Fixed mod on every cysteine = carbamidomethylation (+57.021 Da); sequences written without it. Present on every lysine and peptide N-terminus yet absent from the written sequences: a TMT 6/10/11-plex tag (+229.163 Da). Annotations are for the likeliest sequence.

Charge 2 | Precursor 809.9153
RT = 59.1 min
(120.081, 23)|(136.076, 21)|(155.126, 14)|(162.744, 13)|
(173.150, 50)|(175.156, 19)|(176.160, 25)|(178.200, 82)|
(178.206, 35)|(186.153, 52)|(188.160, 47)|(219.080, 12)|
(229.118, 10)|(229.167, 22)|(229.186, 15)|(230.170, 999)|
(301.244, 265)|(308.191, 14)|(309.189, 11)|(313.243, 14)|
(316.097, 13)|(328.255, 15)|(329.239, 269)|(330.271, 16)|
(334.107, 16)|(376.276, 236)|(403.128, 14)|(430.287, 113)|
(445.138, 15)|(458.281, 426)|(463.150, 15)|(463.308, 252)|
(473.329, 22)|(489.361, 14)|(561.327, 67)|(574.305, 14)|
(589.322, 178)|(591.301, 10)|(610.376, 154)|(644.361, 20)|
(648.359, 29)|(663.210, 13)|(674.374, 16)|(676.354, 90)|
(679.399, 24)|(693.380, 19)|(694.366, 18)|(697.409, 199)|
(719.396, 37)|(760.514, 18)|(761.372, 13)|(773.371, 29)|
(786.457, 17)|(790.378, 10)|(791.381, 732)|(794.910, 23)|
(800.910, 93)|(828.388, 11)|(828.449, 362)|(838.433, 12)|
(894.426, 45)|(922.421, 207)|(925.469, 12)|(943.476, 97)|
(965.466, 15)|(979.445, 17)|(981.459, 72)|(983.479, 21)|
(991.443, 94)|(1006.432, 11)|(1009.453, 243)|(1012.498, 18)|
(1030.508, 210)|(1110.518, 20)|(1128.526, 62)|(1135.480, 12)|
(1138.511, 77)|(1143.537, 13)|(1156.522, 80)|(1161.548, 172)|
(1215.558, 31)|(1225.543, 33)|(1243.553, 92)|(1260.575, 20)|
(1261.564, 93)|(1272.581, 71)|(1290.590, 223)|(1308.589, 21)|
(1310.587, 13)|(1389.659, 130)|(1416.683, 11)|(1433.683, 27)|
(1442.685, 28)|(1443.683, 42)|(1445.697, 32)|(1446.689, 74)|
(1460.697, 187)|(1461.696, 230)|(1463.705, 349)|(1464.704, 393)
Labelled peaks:
376.28 y1 +K
463.31 y2 +S
610.38 y3 +F
697.41 y4 +S
828.45 y5 +M
943.48 y6 +D
1030.51 y7 +S
1161.55 y8 +M
1290.59 y9 +E
329.24 b1 +V
458.28 b2 +E
589.32 b3 +M
676.35 b4 +S
791.38 b5 +D
922.42 b6 +M
1009.45 b7 +S
1156.52 b8 +F
1243.55 b9 +S
679.40 y4-H2O
925.47 y6-H2O
1012.50 y7-H2O
1143.54 y8-H2O
1272.58 y9-H2O
773.37 b5-H2O
991.44 b7-H2O
1138.51 b8-H2O
1225.54 b9-H2O
301.24 a1
430.29 a2
561.33 a3
648.36 a4
894.43 a6
981.46 a7
1128.53 a8
1215.56 a9
800.91 p-H2O++
219.08 internal MS
316.10 internal MSD-H2O
334.11 internal MSD
463.15 internal EMSD
120.08 imm F
230.17 intact tag
Potential peptides:
1. VEMSDMSFSK: high
Mods: only the fixed ones
Formula: C64[13C]8H117N13[15N]2O22S2
Bond coverage: 9 of 9
Source protein: Beta-2-microglobulin (B2m, P01887)
Protein positions: 69-78
Organism: Mus musculus
Neutral mass: 1617.816 Da

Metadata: Organism of origin: Mus musculus. Sample details: run type: fraction series; material: liver; genotype: Hlcs floxed; time: 24 h fasted; tmt mix: eGFP-injected control and iCre-injected Hlcs liver knockout; fraction: 5. Enzyme: trypsin. Instrument and fragmentation method: Orbitrap Fusion Lumos, HCD.